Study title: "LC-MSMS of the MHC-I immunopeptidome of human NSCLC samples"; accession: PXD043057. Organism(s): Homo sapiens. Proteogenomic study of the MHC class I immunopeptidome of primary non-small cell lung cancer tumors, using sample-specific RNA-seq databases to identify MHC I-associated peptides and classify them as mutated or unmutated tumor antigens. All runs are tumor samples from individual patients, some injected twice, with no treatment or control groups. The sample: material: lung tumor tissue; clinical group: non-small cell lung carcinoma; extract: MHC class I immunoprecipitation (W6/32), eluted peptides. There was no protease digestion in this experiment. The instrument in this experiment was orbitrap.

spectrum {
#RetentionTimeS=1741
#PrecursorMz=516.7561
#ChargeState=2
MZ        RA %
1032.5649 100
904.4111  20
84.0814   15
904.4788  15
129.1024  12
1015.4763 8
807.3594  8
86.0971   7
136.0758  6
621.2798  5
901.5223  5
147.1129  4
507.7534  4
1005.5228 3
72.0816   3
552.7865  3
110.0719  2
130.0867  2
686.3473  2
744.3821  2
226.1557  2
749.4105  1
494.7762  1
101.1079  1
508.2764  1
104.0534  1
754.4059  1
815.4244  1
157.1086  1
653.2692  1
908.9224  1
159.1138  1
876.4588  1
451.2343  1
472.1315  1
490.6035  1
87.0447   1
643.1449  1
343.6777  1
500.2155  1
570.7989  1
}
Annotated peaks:
621.2798  y6
807.3594  y7
904.4111  y8
226.1557  b2
508.2764  b4-H2O
101.1079  a1
507.7534  precursor-H2O^2
84.0814  immonium K-NH3
104.0534  immonium M
Plausible peptides:
#1 KPWNGGRSM	strong
Modified residues: none
Precursor error: +0.5 ppm
Explained intensity: 23%
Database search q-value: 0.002
From protein: Glutamate receptor ionotropic, delta-1 (GRID1, Q9ULK0)
Taxon: Homo sapiens
Stretches of unproven order: N4-M9